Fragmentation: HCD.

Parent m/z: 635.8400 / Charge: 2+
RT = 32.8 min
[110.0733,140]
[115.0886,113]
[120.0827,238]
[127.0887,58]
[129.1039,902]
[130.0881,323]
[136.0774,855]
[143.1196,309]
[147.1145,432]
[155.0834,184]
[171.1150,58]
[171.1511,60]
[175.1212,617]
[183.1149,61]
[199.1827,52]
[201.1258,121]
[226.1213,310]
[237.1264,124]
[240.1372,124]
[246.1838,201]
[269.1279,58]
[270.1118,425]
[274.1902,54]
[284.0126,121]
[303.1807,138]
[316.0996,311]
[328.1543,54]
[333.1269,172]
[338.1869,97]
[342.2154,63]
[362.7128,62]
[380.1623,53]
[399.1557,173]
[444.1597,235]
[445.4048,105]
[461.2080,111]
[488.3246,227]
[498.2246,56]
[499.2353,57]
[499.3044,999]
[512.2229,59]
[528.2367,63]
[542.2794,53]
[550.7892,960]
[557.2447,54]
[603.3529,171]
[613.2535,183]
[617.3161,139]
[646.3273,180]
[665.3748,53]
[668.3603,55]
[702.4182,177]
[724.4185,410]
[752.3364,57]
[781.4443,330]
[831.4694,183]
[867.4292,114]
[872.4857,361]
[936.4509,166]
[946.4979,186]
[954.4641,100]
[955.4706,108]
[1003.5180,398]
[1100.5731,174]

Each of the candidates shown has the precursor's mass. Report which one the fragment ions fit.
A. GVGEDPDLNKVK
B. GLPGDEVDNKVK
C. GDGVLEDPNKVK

Candidate B, GLPGDEVDNKVK. Matching the b and y ions to the spectrum gives 3 for A, 11 for B and 3 for C.

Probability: 99%
Fragment assignments:
129.1039,y1-H2O
130.0881,y1-NH3
143.1196,a2
147.1145,y1
171.1150,b2
246.1838,y2
270.1118,internal PGD
342.2154,internal NKV
399.1557,internal PGDE
488.3246,y4
498.2246,internal PGDEV
542.2794,y10-NH3 2+
550.7892,y10 2+
603.3529,y5
613.2535,internal PGDEVD
702.4182,y6
831.4694,y7
946.4979,y8
1003.5180,y9
1100.5731,y10